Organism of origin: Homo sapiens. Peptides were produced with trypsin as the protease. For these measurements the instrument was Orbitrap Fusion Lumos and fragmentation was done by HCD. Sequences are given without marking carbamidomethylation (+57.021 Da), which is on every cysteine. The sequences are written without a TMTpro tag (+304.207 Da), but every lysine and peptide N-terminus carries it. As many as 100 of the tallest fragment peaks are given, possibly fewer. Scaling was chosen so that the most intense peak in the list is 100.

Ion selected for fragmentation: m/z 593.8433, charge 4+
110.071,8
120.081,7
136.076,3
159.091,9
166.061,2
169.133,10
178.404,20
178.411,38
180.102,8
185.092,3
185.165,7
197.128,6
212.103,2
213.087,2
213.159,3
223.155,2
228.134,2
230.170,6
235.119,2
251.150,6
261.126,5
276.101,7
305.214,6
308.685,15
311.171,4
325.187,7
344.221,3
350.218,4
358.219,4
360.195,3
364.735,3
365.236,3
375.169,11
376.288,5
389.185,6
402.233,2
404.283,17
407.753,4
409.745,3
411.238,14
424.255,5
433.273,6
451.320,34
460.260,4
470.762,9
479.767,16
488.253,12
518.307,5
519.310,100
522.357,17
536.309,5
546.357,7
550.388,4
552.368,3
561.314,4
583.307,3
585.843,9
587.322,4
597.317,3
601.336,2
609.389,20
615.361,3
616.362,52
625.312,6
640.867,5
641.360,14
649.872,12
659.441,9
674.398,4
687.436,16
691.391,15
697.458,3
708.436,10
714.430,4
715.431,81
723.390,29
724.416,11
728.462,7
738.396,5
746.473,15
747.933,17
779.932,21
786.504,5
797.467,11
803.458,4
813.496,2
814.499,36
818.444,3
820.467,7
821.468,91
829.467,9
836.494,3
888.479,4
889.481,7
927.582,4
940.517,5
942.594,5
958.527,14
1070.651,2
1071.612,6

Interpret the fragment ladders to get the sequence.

The precursor at m/z 593.8433, charge 4+, has a neutral mass of 2371.344 Da.

y ladder, read from the C-terminal end, beginning with water plus a proton (19.018):
y1 451.320: +432.302 = K(+304.21)
y2 552.368: +101.048 = T
y3 609.389: +57.021 = G
y4 724.416: +115.027 = D
y5 821.468: +97.052 = P
y6 958.527: +137.059 = H
y7 1071.612: +113.085 = L/I
Last y -> MH+ (whole peptide): 1300.74 = residues left unassigned

In the b series, reading runs from the N-terminus and begins at a proton (1.007):
b1 404.283: +403.276 = V with the terminal +304.21
b2 519.310: +115.027 = D
b3 616.362: +97.052 = P
b4 715.431: +99.069 = V
b5 814.499: +99.068 = V
b6 927.582: +113.083 = L/I

Joining the ladders at b 927.582 and y 1071.612: 374.16 = residues left unassigned

These singly charged ions give only part of the sequence: VDPVVL{374.16}LHPDGTK. Leu and Ile weigh the same, so both are written L.

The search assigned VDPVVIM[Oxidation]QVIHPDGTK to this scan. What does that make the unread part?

The gap of 374.16 is M[Oxidation]QV, calculated 374.162.
The whole peptide comes to 2371.343 Da, against 2371.344 measured.

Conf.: 0.99
Annotated peaks: 110.071 -> imm(H) | 169.133 -> internal-PV-CO | 185.092 -> internal-DP-CO | 185.165 -> internal-VI-CO | 197.128 -> internal-PV | 213.087 -> internal-DP | 213.159 -> internal-VI | 223.155 -> internal-IH-CO | 228.134 -> internal-QV | 235.119 -> internal-HP | 251.150 -> internal-IH | 261.126 -> internal-IM[Oxidation] | 276.101 -> internal-M[Oxidation]Q | 305.214 -> whole tag | 350.218 -> internal-VIH | 360.195 -> internal-VIM[Oxidation] | 375.169 -> internal-M[Oxidation]QV | 376.288 -> a1 | 389.185 -> internal-IM[Oxidation]Q | 402.233 -> y5-H2O++ | 404.283 -> b1 | 411.238 -> y5++ | 451.320 -> y1 | 470.762 -> y6-H2O++ | 479.767 -> y6++ | 488.253 -> internal-VIM[Oxidation]Q | 519.310 -> b2 | 536.309 -> y7++ | 552.368 -> y2 | 585.843 -> y8++ | 609.389 -> y3 | 616.362 -> b3 | 640.867 -> y9-H2O++ | 641.360 -> y9-NH3++ | 649.872 -> y9++ | 687.436 -> a4 | 691.391 -> y10-CH4SO++ | 715.431 -> b4 | 723.390 -> y10++ | 724.416 -> y4 | 747.933 -> y11-CH4SO++ | 779.932 -> y11++ | 786.504 -> a5 | 797.467 -> y12-CH4SO++ | 803.458 -> y5-H2O | 814.499 -> b5 | 820.467 -> y12-H2O++ | 821.468 -> y5 | 829.467 -> y12++ | 927.582 -> b6 | 940.517 -> y6-H2O | 958.527 -> y6 | 1071.612 -> y7